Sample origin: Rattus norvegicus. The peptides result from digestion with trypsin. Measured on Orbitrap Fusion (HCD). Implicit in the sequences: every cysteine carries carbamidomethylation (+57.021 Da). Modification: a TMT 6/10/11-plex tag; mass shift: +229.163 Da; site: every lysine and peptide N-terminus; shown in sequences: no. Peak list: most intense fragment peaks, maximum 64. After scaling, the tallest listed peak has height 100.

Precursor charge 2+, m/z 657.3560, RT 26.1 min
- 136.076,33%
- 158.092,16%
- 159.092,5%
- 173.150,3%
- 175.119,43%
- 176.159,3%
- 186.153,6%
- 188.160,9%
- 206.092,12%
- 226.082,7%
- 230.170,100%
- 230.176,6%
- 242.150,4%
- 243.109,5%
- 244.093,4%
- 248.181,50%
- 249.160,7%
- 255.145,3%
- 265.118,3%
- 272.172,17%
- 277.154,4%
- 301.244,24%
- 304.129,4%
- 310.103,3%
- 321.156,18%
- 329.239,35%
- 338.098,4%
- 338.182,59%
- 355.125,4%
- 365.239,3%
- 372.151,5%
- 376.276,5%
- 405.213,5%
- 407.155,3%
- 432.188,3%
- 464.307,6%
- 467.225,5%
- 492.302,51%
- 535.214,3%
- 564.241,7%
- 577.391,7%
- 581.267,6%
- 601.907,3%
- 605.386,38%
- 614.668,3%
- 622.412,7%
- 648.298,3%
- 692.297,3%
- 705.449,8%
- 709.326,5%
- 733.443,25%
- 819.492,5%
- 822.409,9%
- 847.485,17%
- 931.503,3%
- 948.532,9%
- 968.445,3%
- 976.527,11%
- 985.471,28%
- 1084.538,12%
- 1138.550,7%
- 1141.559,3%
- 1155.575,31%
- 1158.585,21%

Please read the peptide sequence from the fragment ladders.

A precursor at m/z 657.3560 with charge 2+ means a neutral mass of 1312.697 Da.

y ions in order from the C-terminus, measured from water plus a proton (19.018):
y1 175.119: +156.101 = R
y2 338.182: +163.063 = Y
y3 467.225: +129.043 = E
y4 581.267: +114.042 = N
y5 709.326: +128.059 = Q
y6 822.409: +113.083 = L/I
y7 985.471: +163.062 = Y
Last y -> MH+ (whole peptide): 328.23 = V with the terminal +229.16

b series, N-terminal residue first, counted from a proton (1.007):
b1 329.239: +328.232 = V with the terminal +229.16
b2 492.302: +163.063 = Y
b3 605.386: +113.084 = L/I
b4 733.443: +128.057 = Q
b5 847.485: +114.042 = N
b6 976.527: +129.042 = E
From the last b ion to the whole peptide (MH+ - H2O): 319.17 = possibly R + Y (order not shown)

The matching sequence is VYLQNEYR, which has a calculated mass of 1312.698 Da. Telling L from I takes more than these masses.

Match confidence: secure
Annotation: 230.170 intact tag, 338.182 y2, 492.302 b2, 175.119 y1, 605.386 b3, 329.239 b1, 136.076 imm Y, 985.471 y7, 733.443 b4, 301.244 a1, 321.156 y2-NH3, 847.485 b5, 158.092 y1-NH3, 976.527 b6, 822.409 y6, 948.532 a6, 705.449 a4, 249.160 internal-YL-CO, 226.082 internal-NE-H2O, 577.391 a3, 564.241 y4-NH3, 581.267 y4, 464.307 a2, 243.109 internal-QN, 819.492 a5, 709.326 y5, 372.151 internal-QNE, 405.213 internal-YLQ, 467.225 y3, 244.093 internal-NE, 277.154 internal-YL, 242.150 internal-LQ, 535.214 internal-QNEY, 407.155 internal-NEY, 968.445 y7-NH3, 692.297 y5-NH3